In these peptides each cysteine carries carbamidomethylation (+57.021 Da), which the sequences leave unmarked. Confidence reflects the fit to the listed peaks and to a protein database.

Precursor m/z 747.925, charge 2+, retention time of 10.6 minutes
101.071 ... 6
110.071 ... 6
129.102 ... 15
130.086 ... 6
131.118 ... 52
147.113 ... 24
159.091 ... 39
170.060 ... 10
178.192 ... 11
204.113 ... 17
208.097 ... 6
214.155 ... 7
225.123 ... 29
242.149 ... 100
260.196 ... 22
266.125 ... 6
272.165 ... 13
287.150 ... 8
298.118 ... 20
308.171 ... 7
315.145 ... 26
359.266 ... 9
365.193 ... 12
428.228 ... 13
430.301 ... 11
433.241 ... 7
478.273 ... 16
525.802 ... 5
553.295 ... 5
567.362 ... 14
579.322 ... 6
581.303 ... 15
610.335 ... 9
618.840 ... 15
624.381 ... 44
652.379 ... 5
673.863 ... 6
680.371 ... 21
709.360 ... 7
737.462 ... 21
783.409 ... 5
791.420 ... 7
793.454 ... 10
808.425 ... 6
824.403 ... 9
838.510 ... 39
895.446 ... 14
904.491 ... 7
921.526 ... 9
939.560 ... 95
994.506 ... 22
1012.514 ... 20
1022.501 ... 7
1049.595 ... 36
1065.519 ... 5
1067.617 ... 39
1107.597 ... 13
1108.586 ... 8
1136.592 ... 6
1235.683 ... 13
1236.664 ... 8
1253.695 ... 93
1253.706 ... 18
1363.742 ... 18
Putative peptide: LQWQTTLGHAVLK (prob. 99%)
PTMs: none; Chemical formula: C69H111N19O18; Calculated mass: 1493.8354 Da; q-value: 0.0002; Observed mass: 1493.835 Da; Order not shown by the fragments: L1-Q2
Interpreted peaks:
- 147.113: y1
- 260.196: y2
- 359.266: y3
- 430.301: y4
- 567.362: y5
- 624.381: y6
- 737.462: y7
- 838.510: y8
- 939.560: y9
- 1067.617: y10
- 1253.695: y11
- 242.149: b2
- 428.228: b3
- 1136.592: b10
- 129.102: y1-H2O
- 130.086: y1-NH3
- 525.802: y10-NH3++
- 1235.683: y11-H2O
- 1236.664: y11-NH3
- 618.840: y11-NH3++
- 1363.742: y12-H2O
- 225.123: b2-NH3
- 214.155: a2
- 1108.586: a10
- 266.125: int. GHA
- 287.150: int. QW-CO
- 308.171: int. LGH
- 315.145: int. QW
- 365.193: int. GHAV
- 101.071: immonium Q
- 110.071: immonium H
- 159.091: immonium W

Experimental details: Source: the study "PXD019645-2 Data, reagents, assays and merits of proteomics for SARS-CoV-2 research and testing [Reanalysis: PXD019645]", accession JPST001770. The peptides result from digestion with trypsin. The data come from Orbitrap Fusion Lumos.